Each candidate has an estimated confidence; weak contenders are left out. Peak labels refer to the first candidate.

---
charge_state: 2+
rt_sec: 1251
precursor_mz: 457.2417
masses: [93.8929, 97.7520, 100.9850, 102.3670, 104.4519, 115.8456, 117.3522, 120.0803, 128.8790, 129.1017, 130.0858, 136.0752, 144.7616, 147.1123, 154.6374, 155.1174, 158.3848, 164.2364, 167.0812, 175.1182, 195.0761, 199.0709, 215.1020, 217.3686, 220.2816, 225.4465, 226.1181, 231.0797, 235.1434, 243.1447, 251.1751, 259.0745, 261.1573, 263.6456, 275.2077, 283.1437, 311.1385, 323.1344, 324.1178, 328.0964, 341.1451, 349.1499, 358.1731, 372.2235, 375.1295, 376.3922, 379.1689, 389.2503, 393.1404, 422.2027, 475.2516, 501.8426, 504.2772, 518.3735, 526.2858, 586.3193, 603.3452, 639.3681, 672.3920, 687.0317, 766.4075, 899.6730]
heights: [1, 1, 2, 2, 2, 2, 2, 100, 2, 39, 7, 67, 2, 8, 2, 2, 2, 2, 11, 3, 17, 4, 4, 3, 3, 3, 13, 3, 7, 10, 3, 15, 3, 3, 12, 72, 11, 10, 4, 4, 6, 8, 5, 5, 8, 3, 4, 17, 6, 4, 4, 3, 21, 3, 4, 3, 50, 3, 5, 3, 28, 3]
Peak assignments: 147.1123 y1 | 275.2077 y2 | 389.2503 y3 | 504.2772 y4 | 603.3452 y5 | 766.4075 y6 | 311.1385 b2 | 129.1017 y1-H2O | 130.0858 y1-NH3 | 372.2235 y3-NH3 | 586.3193 y5-NH3 | 283.1437 a2 | 215.1020 int. VD | 243.1447 int. NK | 358.1731 int. DNK | 120.0803 imm. F | 136.0752 imm. Y
Top candidate: FYVDNKK
Conf.: confident
Chemical formula: C43H64N10O12
Calculated mass: 912.4705 Da
Share of listed intensity explained: 70%
Cleavages seen: 6 of 6
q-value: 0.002
Neutral mass: 912.469 Da

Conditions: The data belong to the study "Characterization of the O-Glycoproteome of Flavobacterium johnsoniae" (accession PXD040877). Sample organism: Flavobacterium johnsoniae UW101. The sample: strain: UW101; extract: SDS-PAGE gel bands, trypsin digest. Digestion was done with trypsin. The instrument used was Orbitrap Fusion Lumos.